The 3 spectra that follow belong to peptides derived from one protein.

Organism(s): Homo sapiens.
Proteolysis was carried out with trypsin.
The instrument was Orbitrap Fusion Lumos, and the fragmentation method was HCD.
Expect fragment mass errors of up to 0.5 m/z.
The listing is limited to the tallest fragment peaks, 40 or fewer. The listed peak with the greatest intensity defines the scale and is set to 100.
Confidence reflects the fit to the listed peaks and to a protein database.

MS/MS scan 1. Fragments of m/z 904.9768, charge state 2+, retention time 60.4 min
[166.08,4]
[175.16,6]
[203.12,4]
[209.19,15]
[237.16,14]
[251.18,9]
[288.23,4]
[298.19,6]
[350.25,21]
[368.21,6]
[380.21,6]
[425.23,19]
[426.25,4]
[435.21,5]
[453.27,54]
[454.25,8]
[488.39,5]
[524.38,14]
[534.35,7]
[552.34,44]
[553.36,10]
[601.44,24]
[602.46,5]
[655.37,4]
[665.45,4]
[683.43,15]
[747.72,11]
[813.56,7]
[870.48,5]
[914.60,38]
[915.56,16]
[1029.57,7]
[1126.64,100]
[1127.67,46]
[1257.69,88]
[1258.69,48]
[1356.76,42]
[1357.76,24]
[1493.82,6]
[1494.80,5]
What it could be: {"TTIHVMPDTPDILLSR": 0.90}
Peak assignments: 488.39 -> y4, 601.44 -> y5, 813.56 -> y7, 914.60 -> y8, 1029.57 -> y9, 1126.64 -> y10, 1257.69 -> y11, 1356.76 -> y12, 1493.82 -> y13, 747.72 -> y13²⁺, 203.12 -> b2, 453.27 -> b4, 552.34 -> b5, 683.43 -> b6, 298.19 -> b3-H2O, 435.21 -> b4-H2O, 534.35 -> b5-H2O, 665.45 -> b6-H2O, 288.23 -> a3, 425.23 -> a4, 524.38 -> a5, 655.37 -> a6, 454.25 -> b4 M+1, 553.36 -> b5 M+1, 602.46 -> y5 M+1, 915.56 -> y8 M+1, 1127.67 -> y10 M+1, 1258.69 -> y11 M+1, 1357.76 -> y12 M+1, 1494.80 -> y13 M+1

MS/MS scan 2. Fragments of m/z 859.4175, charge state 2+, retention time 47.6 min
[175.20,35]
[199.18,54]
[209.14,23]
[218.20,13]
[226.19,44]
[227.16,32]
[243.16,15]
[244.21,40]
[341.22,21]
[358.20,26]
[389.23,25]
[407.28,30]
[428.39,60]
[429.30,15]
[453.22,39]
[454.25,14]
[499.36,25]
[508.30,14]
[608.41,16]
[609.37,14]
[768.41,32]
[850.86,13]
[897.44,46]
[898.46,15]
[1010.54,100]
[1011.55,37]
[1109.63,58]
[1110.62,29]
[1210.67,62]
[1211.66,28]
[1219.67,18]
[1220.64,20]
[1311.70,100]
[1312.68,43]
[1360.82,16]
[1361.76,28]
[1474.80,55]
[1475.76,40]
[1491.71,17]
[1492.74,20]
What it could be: {"DKYTTVLETVDYDR": 0.99}
Peak assignments: 175.20 -> y1, 453.22 -> y3, 768.41 -> y6, 897.44 -> y7, 1010.54 -> y8, 1109.63 -> y9, 1210.67 -> y10, 1311.70 -> y11, 1474.80 -> y12, 244.21 -> b2, 407.28 -> b3, 508.30 -> b4, 609.37 -> b5, 226.19 -> b2-H2O, 389.23 -> b3-H2O, 454.25 -> y3 M+1, 898.46 -> y7 M+1, 1011.55 -> y8 M+1, 1110.62 -> y9 M+1, 1211.66 -> y10 M+1, 1312.68 -> y11 M+1, 1475.76 -> y12 M+1

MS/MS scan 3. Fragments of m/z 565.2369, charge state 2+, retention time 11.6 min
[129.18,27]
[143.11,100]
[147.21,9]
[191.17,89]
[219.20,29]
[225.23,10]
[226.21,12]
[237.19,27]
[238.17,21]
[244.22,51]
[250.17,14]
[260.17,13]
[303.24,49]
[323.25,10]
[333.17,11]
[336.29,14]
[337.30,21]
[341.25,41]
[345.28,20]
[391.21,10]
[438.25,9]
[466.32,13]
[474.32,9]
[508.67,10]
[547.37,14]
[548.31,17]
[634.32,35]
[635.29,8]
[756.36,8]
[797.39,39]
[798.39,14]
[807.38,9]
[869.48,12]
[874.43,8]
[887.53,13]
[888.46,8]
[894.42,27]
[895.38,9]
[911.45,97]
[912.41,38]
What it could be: {"SMNYC(+57.02)ETPK": 0.99}
Peak assignments: 147.21 -> y1, 244.22 -> y2, 345.28 -> y3, 474.32 -> y4, 634.32 -> y5, 797.39 -> y6, 911.45 -> y7, 219.20 -> b2, 333.17 -> b3, 129.18 -> y1-H2O, 226.21 -> y2-H2O, 894.42 -> y7-NH3, 191.17 -> a2, 635.29 -> y5 M+1, 798.39 -> y6 M+1, 895.38 -> y7-NH3 M+1, 912.41 -> y7 M+1

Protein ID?
Nebulin (NEB, P20929).